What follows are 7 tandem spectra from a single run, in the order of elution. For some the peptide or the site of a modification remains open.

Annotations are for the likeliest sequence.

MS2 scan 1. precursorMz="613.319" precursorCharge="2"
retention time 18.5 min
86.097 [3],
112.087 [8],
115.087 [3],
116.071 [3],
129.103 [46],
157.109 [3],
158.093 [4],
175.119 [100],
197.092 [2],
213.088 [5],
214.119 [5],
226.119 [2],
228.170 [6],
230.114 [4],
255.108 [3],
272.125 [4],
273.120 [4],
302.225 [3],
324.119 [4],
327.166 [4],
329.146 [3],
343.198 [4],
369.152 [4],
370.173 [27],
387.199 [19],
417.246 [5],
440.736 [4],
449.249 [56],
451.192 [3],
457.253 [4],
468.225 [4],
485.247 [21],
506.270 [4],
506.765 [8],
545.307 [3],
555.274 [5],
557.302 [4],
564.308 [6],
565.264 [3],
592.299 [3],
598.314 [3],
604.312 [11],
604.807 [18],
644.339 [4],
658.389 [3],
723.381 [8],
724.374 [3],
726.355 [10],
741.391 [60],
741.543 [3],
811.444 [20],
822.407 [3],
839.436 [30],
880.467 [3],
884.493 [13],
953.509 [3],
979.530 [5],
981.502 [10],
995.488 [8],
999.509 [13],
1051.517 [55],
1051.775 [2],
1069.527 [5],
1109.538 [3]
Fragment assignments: 175.119 = y1 +R | 387.199 = y3 +PD | 557.302 = y5 +GI | 644.339 = y6 +S | 741.391 = y7 +P | 449.249 = y8^2+ +R | 506.765 = y9^2+ +N(deam) | 214.119 = b2 +VN | 329.146 = b3 +N(deam) | 485.247 = b4 +R | 726.355 = b7 +PSG | 839.436 = b8 +I | 1051.517 = b10 +PD | 157.109 = y1-H2O | 158.093 = y1-NH3 | 273.120 = y2-NH3 | 370.173 = y3-NH3 | 723.381 = y7-H2O | 880.467 = y8-NH3 | 440.736 = y8-NH3^2+ | 995.488 = y9-NH3 | 1109.538 = y10-NH3 | 555.274 = y10-NH3^2+ | 197.092 = b2-NH3 | 468.225 = b4-NH3 | 822.407 = b8-NH3 | 457.253 = a4 | 811.444 = a8 | 604.312 = p-H2O^2+ | 604.807 = p-NH3^2+ | 213.088 = int. PD | 86.097 = immonium L/I | 112.087 = immonium R-NH3
Potential peptides: {"VNN(deam)RPSGIPDR": "99%"}
Mods: deamidation on N3; Bond coverage: 8 of 10

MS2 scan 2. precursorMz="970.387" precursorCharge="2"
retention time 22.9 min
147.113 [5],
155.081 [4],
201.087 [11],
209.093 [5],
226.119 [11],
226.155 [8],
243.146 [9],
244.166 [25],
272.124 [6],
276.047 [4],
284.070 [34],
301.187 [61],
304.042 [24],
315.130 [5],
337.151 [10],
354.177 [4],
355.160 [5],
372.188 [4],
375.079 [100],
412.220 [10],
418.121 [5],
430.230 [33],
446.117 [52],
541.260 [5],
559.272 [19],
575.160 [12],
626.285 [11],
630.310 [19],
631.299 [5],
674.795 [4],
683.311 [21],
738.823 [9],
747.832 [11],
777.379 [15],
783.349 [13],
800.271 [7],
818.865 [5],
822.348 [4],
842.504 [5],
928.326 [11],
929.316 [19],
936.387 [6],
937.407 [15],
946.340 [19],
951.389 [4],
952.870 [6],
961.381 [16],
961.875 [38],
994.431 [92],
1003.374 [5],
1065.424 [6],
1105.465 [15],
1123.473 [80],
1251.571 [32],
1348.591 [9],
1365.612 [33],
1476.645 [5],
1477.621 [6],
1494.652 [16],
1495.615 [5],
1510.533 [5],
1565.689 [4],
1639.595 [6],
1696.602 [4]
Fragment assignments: 147.113 = y1 +K | 244.166 = y2 +P | 301.187 = y3 +G | 430.230 = y4 +E | 559.272 = y5 +E | 630.310 = y6 +A | 777.379 = y7 +F | 937.407 = y8 +C(cam) | 994.431 = y9 +G | 1123.473 = y10 +E | 1251.571 = y11 +K | 626.285 = y11^2+ | 1365.612 = y12 +N | 683.311 = y12^2+ | 1494.652 = y13 +E | 747.832 = y13^2+ | 1565.689 = y14 +A | 783.349 = y14^2+ | 818.865 = y15^2+ +A | 304.042 = b2 +C(pyrocam)C(cam) | 375.079 = b3 +A | 446.117 = b4 +A | 575.160 = b5 +E | 946.340 = b8 +NKE | 1510.533 = b13 | 1639.595 = b14 +E | 1696.602 = b15 +G | 226.155 = y2-H2O | 412.220 = y4-H2O | 541.260 = y5-H2O | 1105.465 = y10-H2O | 1348.591 = y12-NH3 | 674.795 = y12-NH3^2+ | 1476.645 = y13-H2O | 1477.621 = y13-NH3 | 738.823 = y13-H2O^2+ | 800.271 = b7-NH3 | 928.326 = b8-H2O | 929.316 = b8-NH3 | 276.047 = a2 | 418.121 = a4 | 961.381 = p-H2O^2+ | 961.875 = p-NH3^2+ | 155.081 = int. GP | 201.087 = int. AE | 243.146 = int. NK | 272.124 = int. AAE | 315.130 = int. AEN | 354.177 = int. ENK-H2O | 372.188 = int. ENK
Potential peptides: {"C(pyrocam)C(cam)AAENKEGC(cam)FAEEGPK": "90%"}
Mods: cyclised carbamidomethylation on C1, carbamidomethylation on C2 and carbamidomethylation on C10; Bond coverage: 15 of 16

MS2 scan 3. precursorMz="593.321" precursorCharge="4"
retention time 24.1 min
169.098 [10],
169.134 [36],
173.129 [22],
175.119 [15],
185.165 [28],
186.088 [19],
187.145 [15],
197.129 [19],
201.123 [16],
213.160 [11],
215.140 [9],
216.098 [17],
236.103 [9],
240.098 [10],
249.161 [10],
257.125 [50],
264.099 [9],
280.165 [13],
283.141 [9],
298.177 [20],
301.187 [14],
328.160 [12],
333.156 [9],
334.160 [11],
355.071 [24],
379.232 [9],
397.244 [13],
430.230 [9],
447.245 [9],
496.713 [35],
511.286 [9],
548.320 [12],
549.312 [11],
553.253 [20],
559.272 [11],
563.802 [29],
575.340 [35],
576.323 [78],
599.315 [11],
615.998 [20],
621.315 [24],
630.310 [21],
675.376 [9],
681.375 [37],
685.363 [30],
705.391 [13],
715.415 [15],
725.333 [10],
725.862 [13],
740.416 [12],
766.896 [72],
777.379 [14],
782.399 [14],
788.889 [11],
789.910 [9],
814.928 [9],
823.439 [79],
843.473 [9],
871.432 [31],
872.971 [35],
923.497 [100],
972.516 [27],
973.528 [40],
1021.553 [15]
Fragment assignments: 175.119 = y1 +R | 563.802 = y10^2+ | 621.315 = y11^2+ +D | 685.363 = y12^2+ +K | 766.896 = y13^2+ +Y | 823.439 = y14^2+ +I | 872.971 = y15^2+ +V | 923.497 = y16^2+ +T | 615.998 = y16^3+ | 1021.553 = y18^2+ +PV | 681.375 = y18^3+ | 257.125 = b3 +AGQ | 328.160 = b4 +A | 814.928 = y14-NH3^2+ | 240.098 = b3-NH3 | 280.165 = int. PVT-H2O | 298.177 = int. PVT | 397.244 = int. PVTV
Potential peptides: {"AGQAPVTVIYKDTERPSGIPNR at M+1": "99%"}
Mods: none; Bond coverage: 10 of 21

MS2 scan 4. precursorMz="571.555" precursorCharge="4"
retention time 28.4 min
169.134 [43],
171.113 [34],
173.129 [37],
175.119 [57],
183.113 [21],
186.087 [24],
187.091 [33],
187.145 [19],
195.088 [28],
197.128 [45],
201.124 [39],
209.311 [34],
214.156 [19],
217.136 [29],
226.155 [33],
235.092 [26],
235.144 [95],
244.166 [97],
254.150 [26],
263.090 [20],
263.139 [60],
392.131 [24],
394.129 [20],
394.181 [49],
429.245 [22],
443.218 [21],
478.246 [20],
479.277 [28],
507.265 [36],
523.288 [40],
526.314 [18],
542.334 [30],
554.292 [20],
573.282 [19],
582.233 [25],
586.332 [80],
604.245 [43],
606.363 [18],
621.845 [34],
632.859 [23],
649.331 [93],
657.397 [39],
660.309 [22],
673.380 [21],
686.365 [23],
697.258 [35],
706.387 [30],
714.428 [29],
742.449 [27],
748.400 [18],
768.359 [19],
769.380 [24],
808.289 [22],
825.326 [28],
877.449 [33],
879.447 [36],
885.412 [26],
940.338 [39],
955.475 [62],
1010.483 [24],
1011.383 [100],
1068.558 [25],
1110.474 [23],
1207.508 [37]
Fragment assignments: 769.380 = y6 | 955.475 = y8 +SV | 478.246 = y8^2+ | 1068.558 = y9 +I | 748.400 = y13^2+ | 879.447 = y15^2+ +VY | 171.113 = b2 +GL | 254.150 = b3-H2O | 606.363 = b7-H2O | 244.166 = a3
Potential peptides: {"GLTPGVVYEGQLISVQHYGHK at M+1": "90%"}
Mods: none; Bond coverage: 6 of 20

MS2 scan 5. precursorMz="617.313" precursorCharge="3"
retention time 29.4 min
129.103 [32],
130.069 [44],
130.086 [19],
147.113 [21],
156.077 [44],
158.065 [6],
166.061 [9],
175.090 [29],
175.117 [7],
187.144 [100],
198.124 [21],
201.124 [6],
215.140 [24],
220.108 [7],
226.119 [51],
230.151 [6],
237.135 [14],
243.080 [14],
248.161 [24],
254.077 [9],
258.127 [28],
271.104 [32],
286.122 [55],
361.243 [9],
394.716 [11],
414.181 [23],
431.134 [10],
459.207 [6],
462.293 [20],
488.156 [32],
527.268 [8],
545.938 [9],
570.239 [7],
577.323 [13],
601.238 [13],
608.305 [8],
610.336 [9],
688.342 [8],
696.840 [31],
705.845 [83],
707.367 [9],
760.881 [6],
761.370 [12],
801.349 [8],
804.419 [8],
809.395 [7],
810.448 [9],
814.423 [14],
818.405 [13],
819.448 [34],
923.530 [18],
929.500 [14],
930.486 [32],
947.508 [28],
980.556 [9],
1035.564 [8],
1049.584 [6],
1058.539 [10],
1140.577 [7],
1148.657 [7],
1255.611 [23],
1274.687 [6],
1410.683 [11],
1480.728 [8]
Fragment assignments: 156.077 = y1 +H | 271.104 = y2 +N(deam) | 431.134 = y3 +C(cam) | 488.156 = y4 +G | 601.238 = y5 +L | 1410.683 = y12 | 705.845 = y12^2+ | 818.405 = y14^2+ +PQ | 545.938 = y14^3+ | 215.140 = b2 +TL | 1049.584 = b9 | 254.077 = y2-NH3 | 696.840 = y12-H2O^2+ | 809.395 = y14-H2O^2+ | 187.144 = a2 | 610.336 = int. PQRVE
Potential peptides: {"TLPQPQRVESLLGC(cam)N(deam)H": "99%"}
Mods: carbamidomethylation on C14 and deamidation on N15; Bond coverage: 8 of 15

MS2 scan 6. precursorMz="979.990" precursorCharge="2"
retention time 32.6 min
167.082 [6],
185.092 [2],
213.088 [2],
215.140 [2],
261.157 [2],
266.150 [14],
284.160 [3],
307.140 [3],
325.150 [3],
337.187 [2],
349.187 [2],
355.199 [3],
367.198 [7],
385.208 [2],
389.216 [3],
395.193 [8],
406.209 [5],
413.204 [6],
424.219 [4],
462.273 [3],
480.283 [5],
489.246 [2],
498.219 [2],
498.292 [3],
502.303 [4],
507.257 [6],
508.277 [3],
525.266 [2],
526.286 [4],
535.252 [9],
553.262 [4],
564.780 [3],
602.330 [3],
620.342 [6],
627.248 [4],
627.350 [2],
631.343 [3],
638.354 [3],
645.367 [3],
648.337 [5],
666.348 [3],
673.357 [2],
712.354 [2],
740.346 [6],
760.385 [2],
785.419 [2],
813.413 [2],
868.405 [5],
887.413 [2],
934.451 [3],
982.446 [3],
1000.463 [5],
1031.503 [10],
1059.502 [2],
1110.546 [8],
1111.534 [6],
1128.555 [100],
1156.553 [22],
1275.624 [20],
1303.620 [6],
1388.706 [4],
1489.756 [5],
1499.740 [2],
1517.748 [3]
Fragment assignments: 261.157 = y2 +NK | 389.216 = y4 +GA | 502.303 = y5 +L | 631.343 = y6 +E | 760.385 = y7 +E | 934.451 = y9 +SS | 1031.503 = y10 +P | 1128.555 = y11 +P | 564.780 = y11^2+ | 1275.624 = y12 +F | 1388.706 = y13 +L | 1517.748 = y14 +T(fo) | 507.257 = y10-H2O^2+ | 1110.546 = y11-H2O | 1111.534 = y11-NH3 | 1499.740 = y14-H2O | 325.150 = b4-H2O | 424.219 = b5-H2O | 553.262 = b6-H2O | 666.348 = b7-H2O | 813.413 = b8-H2O | 167.082 = int. PS-H2O | 185.092 = int. PS | 266.150 = int. PSV-H2O | 284.160 = int. PSV | 355.199 = int. APSV | 413.204 = int. PSVT(fo) | 498.219 = int. PPSSE | 526.286 = int. PSVT(fo)L | 673.357 = int. PSVT(fo)LF
Potential peptides: {"SAPSVT(fo)LFPPSSEELGANK": "60%", "(fo)-SAPSVTLFPPSSEELGANK": "15%", "S(fo)APSVTLFPPSSEELGANK": "5%", "SAPS(fo)VTLFPPSSEELGANK": "5%"}
Positional isomers that this scan does not fully resolve.

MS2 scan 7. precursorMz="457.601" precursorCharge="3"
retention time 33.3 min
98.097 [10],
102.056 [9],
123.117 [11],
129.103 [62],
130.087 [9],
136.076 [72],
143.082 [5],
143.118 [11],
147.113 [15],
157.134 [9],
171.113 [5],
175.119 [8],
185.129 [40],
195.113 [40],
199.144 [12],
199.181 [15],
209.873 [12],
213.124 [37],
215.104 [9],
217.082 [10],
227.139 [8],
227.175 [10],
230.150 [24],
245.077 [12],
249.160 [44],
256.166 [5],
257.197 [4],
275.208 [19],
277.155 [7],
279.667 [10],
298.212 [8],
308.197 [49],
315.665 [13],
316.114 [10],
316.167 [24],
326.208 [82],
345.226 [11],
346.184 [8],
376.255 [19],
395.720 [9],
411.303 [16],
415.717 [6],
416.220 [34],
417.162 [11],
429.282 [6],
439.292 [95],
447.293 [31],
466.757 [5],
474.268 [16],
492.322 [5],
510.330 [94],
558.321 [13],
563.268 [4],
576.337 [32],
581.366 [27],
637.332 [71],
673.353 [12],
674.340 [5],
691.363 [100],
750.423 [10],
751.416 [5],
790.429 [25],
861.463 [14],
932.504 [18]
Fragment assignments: 147.113 = y1 +K | 275.208 = y2 +K | 376.255 = y3 +T | 447.293 = y4 +A | 576.337 = y5 +E | 691.363 = y6 +D | 346.184 = y6^2+ | 790.429 = y7 +V | 395.720 = y7^2+ | 861.463 = y8 +A | 932.504 = y9 +A | 466.757 = y9^2+ | 213.124 = b2 +(+26)-VS | 326.208 = b3 +L | 439.292 = b4 +L | 510.330 = b5 +A | 581.366 = b6 +A | 129.103 = y1-H2O | 130.087 = y1-NH3 | 257.197 = y2-H2O | 429.282 = y4-H2O | 558.321 = y5-H2O | 279.667 = y5-H2O^2+ | 673.353 = y6-H2O | 674.340 = y6-NH3 | 195.113 = b2-H2O | 308.197 = b3-H2O | 492.322 = b5-H2O | 98.097 = a1 | 185.129 = a2 | 298.212 = a3 | 143.082 = int. AA | 143.118 = int. AV-CO | 171.113 = int. AV | 199.181 = int. LL-CO | 215.104 = int. VD | 217.082 = int. DE-CO | 227.175 = int. LL | 230.150 = int. TK | 245.077 = int. DE | 256.166 = int. LAA | 316.114 = int. DEA | 417.162 = int. DEAT | 102.056 = immonium E
Potential peptides: {"(+26)-VSLLAAVDEATKK": "90%"}
Mods: an acetaldehyde adduct on the N-terminus; Bond coverage: 11 of 12

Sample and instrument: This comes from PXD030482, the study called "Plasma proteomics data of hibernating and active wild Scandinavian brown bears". Source organism: Ursus arctos arctos. Conditions of this sample: material: blood plasma (EDTA); extract: 50K MWCO filter permeate. enzyme=trypsin. Fragmentation was carried out by HCD, with Q Exactive HF as the instrument.